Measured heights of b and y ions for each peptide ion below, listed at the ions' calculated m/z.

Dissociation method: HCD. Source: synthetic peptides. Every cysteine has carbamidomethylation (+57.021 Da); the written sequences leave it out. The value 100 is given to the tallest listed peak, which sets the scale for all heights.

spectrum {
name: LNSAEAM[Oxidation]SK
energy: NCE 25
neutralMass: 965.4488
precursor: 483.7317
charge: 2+
147.11 ... 3 [y1+]; 228.13 ... 47 [b2+]; 234.14 ... 3 [y2+]; 315.17 ... 10 [b3+]; 370.17 ... 2 [y7++]
381.18 ... 3 [y3+]; 427.19 ... 7 [y8++]; 452.22 ... 21 [y4+]; 581.26 ... 46 [y5+]; 652.30 ... 25 [y6+]
739.33 ... 100 [y7+]; 853.37 ... 35 [y8+]
}

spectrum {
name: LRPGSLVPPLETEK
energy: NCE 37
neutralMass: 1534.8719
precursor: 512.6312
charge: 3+
147.11 ... 22 [y1+]; 270.19 ... 19 [b2+]; 358.69 ... 30 [y6++]; 377.20 ... 15 [y3+]; 407.22 ... 63 [y7++]
511.30 ... 26 [b5+]; 619.33 ... 9 [y5+]; 624.38 ... 100 [b6+]; 716.38 ... 59 [y6+]; 723.45 ... 41 [b7+]
813.44 ... 99 [y7+]
}

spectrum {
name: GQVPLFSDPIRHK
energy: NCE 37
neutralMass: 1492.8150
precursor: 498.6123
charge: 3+
147.11 ... 6 [y1+]; 186.09 ... 100 [b2+]; 284.17 ... 5 [y2+]; 285.16 ... 6 [b3+]; 325.71 ... 8 [y5++]
383.22 ... 1 [y6++]; 426.74 ... 2 [y7++]; 440.27 ... 4 [y3+]; 500.27 ... 8 [y8++]; 553.36 ... 2 [y4+]
556.81 ... 4 [y9++]; 605.34 ... 13 [y10++]; 605.83 ... 7 [b11++]; 650.41 ... 76 [y5+]; 654.87 ... 1 [y11++]
674.36 ... 1 [b12++]; 765.44 ... 7 [y6+]; 852.47 ... 20 [y7+]; 999.54 ... 30 [y8+]; 1112.62 ... 9 [y9+]
}

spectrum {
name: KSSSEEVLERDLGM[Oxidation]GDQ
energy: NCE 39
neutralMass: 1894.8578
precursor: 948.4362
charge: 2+
147.08 ... 100 [y1+]; 216.13 ... 40 [b2+]; 262.10 ... 29 [y2+]; 303.17 ... 15 [b3+]; 319.12 ... 18 [y3+]
390.20 ... 6 [b4+]; 519.24 ... 19 [b5+]; 523.18 ... 5 [y5+]; 630.81 ... 13 [b11++]; 648.28 ... 25 [b6+]
747.35 ... 19 [b7+]; 860.44 ... 7 [b8+]; 907.39 ... 8 [y8+]; 989.48 ... 9 [b9+]; 1145.58 ... 9 [b10+]
1149.52 ... 16 [y10+]; 1260.61 ... 24 [b11+]
}

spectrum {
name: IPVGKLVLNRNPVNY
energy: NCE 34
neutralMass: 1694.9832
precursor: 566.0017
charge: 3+
182.08 ... 100 [y1+]; 211.14 ... 43 [b2+]; 296.12 ... 69 [y2+]; 310.21 ... 12 [b3+]; 354.24 ... 3 [b7++]
367.23 ... 4 [b4+]; 492.25 ... 12 [y4+]; 495.33 ... 42 [b5+]; 545.86 ... 7 [b10++]; 602.88 ... 85 [b11++]
608.41 ... 11 [b6+]; 651.41 ... 27 [b12++]; 693.90 ... 14 [y12++]; 700.94 ... 33 [b13++]; 707.48 ... 16 [b7+]
743.43 ... 9 [y13++]; 757.96 ... 20 [b14++]; 762.39 ... 5 [y6+]; 791.96 ... 29 [y14++]; 876.43 ... 22 [y7+]
989.52 ... 25 [y8+]; 1088.58 ... 21 [y9+]; 1201.67 ... 16 [y10+]; 1204.75 ... 4 [b11+]; 1329.76 ... 2 [y11+]
1386.79 ... 5 [y12+]
}

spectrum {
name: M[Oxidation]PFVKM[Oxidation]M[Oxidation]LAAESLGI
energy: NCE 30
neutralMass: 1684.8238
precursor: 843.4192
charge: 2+
132.10 ... 13 [y1+]; 189.12 ... 51 [y2+]; 245.10 ... 29 [b2+]; 302.21 ... 42 [y3+]; 389.24 ... 24 [y4+]
392.16 ... 47 [b3+]; 491.23 ... 41 [b4+]; 513.74 ... 18 [b8++]; 549.26 ... 74 [b9++]; 584.78 ... 67 [b10++]
649.30 ... 72 [b11++]; 692.82 ... 100 [b12++]; 749.36 ... 30 [b13++]; 777.87 ... 18 [b14++]; 913.40 ... 17 [b7+]
1026.48 ... 21 [b8+]; 1097.52 ... 21 [b9+]; 1168.56 ... 26 [b10+]; 1195.61 ... 19 [y11+]; 1297.60 ... 16 [b11+]
}

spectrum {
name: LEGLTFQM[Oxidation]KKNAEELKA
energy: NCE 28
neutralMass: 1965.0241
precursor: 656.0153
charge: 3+
243.13 ... 57 [b2+]; 300.16 ... 26 [b3+]; 413.24 ... 4 [b4+]; 514.29 ... 3 [b5+]; 589.32 ... 5 [y10++]
589.32 ... 5 [y5+]; 653.35 ... 6 [y11++]; 653.84 ... 4 [b11++]; 661.36 ... 3 [b6+]; 726.88 ... 16 [y12++]
774.40 ... 8 [y7+]; 777.40 ... 42 [y13++]; 789.41 ... 3 [b7+]; 833.95 ... 8 [y14++]; 862.46 ... 100 [y15++]
926.98 ... 37 [y16++]
}

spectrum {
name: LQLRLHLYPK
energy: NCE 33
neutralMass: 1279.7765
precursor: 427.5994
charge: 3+
147.11 ... 33 [y1+]; 242.15 ... 9 [b2+]; 244.17 ... 100 [y2+]; 256.17 ... 1 [b4++]; 329.19 ... 2 [y5++]
355.23 ... 1 [b3+]; 381.24 ... 34 [b6++]; 407.23 ... 13 [y3+]; 437.78 ... 16 [b7++]; 463.78 ... 2 [y7++]
511.34 ... 7 [b4+]; 519.32 ... 5 [b8++]; 520.32 ... 24 [y8++]; 584.35 ... 16 [y9++]; 624.42 ... 3 [b5+]
657.37 ... 2 [y5+]; 761.48 ... 26 [b6+]; 874.56 ... 3 [b7+]; 926.56 ... 2 [y7+]; 1037.63 ... 2 [b8+]
}

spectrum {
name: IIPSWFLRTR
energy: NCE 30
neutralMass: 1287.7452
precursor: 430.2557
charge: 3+
175.12 ... 3 [y1+]; 227.18 ... 6 [b2+]; 276.17 ... 1 [y2+]; 324.23 ... 1 [b3+]; 439.75 ... 6 [y6++]
483.27 ... 18 [y7++]; 531.80 ... 100 [y8++]; 545.35 ... 1 [y4+]; 588.34 ... 2 [y9++]; 692.42 ... 1 [y5+]
878.50 ... 1 [y6+]; 965.53 ... 1 [y7+]
}

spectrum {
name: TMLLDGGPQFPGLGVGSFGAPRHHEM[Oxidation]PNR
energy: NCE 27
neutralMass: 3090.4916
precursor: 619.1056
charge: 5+
175.12 ... 2 [y1+]; 233.10 ... 14 [b2+]; 346.18 ... 10 [b3+]; 386.21 ... 1 [y3+]; 400.18 ... 2 [y6++]
439.88 ... 1 [y11+++]; 459.26 ... 5 [b4+]; 488.90 ... 2 [y12+++]; 517.91 ... 3 [y13+++]; 536.92 ... 9 [y14+++]
569.94 ... 4 [y15+++]; 574.29 ... 6 [b5+]; 588.95 ... 18 [y16+++]; 595.29 ... 6 [y9++]; 626.64 ... 6 [y17+++]
630.80 ... 2 [y10++]; 631.31 ... 4 [b6+]; 645.65 ... 13 [y18+++]; 659.32 ... 13 [y11++]; 678.00 ... 100 [y19+++]
688.33 ... 7 [b7+]; 727.03 ... 14 [y20+++]; 732.85 ... 7 [y12++]; 776.37 ... 7 [y13++]; 804.88 ... 21 [y14++]
854.41 ... 4 [y15++]; 882.92 ... 9 [y16++]; 913.44 ... 11 [b9+]; 939.46 ... 3 [y17++]; 967.97 ... 3 [y18++]
1016.50 ... 3 [y19++]; 1060.51 ... 4 [b10+]
}

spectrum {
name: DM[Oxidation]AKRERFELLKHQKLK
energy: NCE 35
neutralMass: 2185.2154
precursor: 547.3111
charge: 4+
147.11 ... 100 [y1+]; 260.20 ... 28 [y2+]; 263.07 ... 5 [b2+]; 327.21 ... 95 [y5++]; 388.29 ... 16 [y3+]
391.26 ... 6 [y6++]; 393.86 ... 4 [b9+++]; 431.55 ... 3 [b10+++]; 452.23 ... 4 [b7++]; 480.63 ... 4 [y11+++]
511.95 ... 4 [b12+++]; 516.35 ... 31 [y4+]; 557.63 ... 8 [b13+++]; 590.28 ... 17 [b9++]; 600.32 ... 8 [b14+++]
618.38 ... 2 [y14+++]; 642.40 ... 7 [y10++]; 643.02 ... 20 [b15+++]; 646.82 ... 17 [b10++]; 653.41 ... 35 [y5+]
680.71 ... 23 [b16+++]; 703.37 ... 25 [b11++]; 767.41 ... 32 [b12++]; 899.97 ... 4 [b14++]
}